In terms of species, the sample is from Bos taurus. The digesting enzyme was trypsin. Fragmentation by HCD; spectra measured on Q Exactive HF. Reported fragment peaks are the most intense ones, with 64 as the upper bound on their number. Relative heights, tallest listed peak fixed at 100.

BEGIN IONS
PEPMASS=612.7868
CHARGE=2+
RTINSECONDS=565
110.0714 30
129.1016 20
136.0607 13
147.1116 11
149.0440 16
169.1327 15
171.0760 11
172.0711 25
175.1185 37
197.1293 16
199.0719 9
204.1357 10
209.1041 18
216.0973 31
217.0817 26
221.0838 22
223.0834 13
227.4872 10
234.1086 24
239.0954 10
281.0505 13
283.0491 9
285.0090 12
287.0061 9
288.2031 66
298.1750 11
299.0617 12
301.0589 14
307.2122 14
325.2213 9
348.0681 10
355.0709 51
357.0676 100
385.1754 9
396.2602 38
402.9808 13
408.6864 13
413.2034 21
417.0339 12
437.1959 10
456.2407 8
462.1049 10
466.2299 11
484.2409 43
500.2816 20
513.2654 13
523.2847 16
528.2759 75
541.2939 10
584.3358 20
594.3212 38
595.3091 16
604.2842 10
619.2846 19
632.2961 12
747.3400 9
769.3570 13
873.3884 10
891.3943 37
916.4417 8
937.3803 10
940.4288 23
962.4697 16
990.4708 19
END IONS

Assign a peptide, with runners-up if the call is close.
GNLGNHDNDLR (near certain)

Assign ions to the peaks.
y1+	175.12
y2+	288.20
y5+	632.30
y6+	769.36
y6++	385.18
y8+	940.43
b2+	172.07
b9+	937.38
parent-NH3++	604.28
Imm-H	110.07

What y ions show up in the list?
y1, y2, y5, y6 and y8.